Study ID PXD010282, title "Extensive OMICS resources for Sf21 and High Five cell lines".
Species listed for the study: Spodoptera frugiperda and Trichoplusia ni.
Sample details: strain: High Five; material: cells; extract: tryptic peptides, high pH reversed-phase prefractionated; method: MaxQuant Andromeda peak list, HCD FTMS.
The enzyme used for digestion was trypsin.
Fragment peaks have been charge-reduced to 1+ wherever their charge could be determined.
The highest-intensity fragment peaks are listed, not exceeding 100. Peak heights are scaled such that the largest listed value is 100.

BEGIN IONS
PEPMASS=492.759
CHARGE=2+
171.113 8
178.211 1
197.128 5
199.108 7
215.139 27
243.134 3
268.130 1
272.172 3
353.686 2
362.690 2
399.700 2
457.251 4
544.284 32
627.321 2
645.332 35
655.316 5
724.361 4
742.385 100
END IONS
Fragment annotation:
| m/z | ion |
|---|---|
| 171.113 | PT-CO internal |
| 199.108 | PT internal |
| 215.139 | a2 |
| 243.134 | b2 |
| 272.172 | y2 |
| 362.690 | y7-H2O²⁺ |
| 457.251 | y4 |
| 544.284 | y5 |
| 627.321 | y6-H2O |
| 645.332 | y6 |
| 742.385 | y7 |
Possible peptides:
1) EIPTSANPR | confident
Modifications: none
Theoretical neutral mass: 983.5036 Da
Share of listed intensity explained: 91%
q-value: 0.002
Species: Trichoplusia ni
Stretches of unproven order: E1-I2, A6-N7, P8-R9